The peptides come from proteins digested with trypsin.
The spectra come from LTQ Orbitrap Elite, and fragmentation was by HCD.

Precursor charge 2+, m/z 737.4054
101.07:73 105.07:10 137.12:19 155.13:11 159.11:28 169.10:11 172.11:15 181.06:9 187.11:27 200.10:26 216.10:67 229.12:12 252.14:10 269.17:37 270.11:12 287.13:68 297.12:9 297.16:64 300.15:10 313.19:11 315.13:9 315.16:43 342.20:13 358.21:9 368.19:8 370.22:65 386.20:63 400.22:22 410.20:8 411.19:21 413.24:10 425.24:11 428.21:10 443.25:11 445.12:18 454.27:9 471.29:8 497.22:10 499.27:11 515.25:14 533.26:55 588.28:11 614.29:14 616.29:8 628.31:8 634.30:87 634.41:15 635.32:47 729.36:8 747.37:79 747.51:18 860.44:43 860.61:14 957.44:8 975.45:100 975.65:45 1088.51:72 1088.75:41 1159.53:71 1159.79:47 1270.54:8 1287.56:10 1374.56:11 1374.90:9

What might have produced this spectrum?
1. VSQALDILTYTNK(+8.01)	confident

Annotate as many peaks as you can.
y1 (155.13), y2 (269.17), y3 (370.22), y4 (533.26), b2 (187.11), b3 (315.16), b4 (386.20), b5 (499.27), y1-H2O (137.12), y2-NH3 (252.14), b2-H2O (169.10), b3-H2O (297.16), b4-H2O (368.19), a2 (159.11), a4 (358.21), a5 (471.29), int(SQA) (287.13), int(ALD) (300.15), int(QAL) (313.19), int(LDI) (342.20), int(SQAL) (400.22), int(ALDI) (413.24), int(QALD) (428.21), int(DILT) (443.25), immonium Q (101.07)

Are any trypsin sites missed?
No, none.